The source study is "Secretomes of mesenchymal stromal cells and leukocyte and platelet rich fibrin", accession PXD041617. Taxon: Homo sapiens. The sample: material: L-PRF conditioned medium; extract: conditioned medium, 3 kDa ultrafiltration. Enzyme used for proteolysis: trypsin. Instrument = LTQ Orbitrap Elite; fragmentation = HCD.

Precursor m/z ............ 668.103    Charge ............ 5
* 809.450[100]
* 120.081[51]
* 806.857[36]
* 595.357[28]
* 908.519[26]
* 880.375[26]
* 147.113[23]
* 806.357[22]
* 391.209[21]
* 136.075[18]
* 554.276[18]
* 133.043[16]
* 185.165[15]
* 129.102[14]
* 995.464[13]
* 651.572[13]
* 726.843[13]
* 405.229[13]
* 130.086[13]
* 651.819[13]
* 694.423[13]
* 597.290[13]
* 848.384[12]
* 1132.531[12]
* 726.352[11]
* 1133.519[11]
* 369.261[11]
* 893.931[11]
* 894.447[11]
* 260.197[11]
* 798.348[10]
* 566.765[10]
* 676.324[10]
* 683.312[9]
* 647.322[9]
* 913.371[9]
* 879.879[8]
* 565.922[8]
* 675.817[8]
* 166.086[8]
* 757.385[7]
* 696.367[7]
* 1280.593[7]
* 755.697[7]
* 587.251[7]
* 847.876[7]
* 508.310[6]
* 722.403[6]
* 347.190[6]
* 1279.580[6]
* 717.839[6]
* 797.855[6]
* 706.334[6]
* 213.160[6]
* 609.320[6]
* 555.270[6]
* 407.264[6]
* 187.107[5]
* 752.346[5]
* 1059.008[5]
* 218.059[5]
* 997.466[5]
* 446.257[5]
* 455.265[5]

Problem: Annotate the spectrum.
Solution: {"120.08": "immonium F", "129.10": "y1-18", "130.09": "y1-17", "133.04": "immonium C(cam)", "136.08": "immonium Y", "147.11": "y1", "347.19": "y3", "391.21": "b4", "446.26": "y4", "554.28": "b5", "609.32": "y5", "683.31": "b6", "706.33": "y18^3", "722.40": "y6", "757.39": "y13^2", "798.35": "b7", "893.93": "y15^2", "913.37": "b8", "1059.01": "y18^2", "1132.53": "y19^2"}

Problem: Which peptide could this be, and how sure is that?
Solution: HGPVYEDDC[+57.0215]FGC[+57.0215]LSWSHSETHLLYVAEK (confident)
Another precursor seems to contribute: LVRPEVDVM[+15.9949]C[+57.0215]TAFHDNEETFLK (4+, m/z 667.32): b2 213.16, y2 260.20, b3 369.26, y3 407.26, y4 508.31, b5 595.36, b6 694.42, b7 809.45, b8 908.52, y8 995.46